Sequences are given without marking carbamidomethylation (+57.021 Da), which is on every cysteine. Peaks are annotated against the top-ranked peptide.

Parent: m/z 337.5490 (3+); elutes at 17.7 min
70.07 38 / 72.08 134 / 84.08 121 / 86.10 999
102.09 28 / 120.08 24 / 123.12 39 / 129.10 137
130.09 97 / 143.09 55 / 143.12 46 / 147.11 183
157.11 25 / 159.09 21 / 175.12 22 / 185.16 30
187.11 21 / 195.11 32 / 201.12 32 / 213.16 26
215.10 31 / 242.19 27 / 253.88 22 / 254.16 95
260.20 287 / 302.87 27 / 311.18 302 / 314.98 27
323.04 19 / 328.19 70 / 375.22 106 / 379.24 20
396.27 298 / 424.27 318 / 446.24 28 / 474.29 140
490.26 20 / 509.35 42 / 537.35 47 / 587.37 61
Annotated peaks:
147.11: y1 +K
260.20: y2 +L
375.22: y3 +D
474.29: y4 +V
587.37: y5 +I
379.24: y7(2+) +GI
254.16: b2 +RP
311.18: b3 +G
424.27: b4 +I
537.35: b5 +I
129.10: y1-H2O
130.09: y1-NH3
242.19: y2-H2O
396.27: a4
509.35: a5
185.16: internal-IV-CO
187.11: internal-VD-CO
213.16: internal-IV
215.10: internal-VD
328.19: internal-IVD
70.07: imm P
72.08: imm V
84.08: imm K-NH3
86.10: imm L/I
Top hit: RPGIIVDLK
Confidence: confident, 99%
Molecular formula: C46H83N13O12; Calculated mass: 1009.6284 Da; Mass error: -3.2 ppm; Share of listed intensity explained: 89%; Cleavages seen: 7 of 8; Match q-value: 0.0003

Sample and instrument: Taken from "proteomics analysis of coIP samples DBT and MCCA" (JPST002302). Organism: Mus musculus. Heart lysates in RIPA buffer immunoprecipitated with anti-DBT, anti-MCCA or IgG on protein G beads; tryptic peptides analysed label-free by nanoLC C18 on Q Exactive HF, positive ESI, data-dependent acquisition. The enzyme used for digestion was trypsin. Fragmentation was carried out by HCD.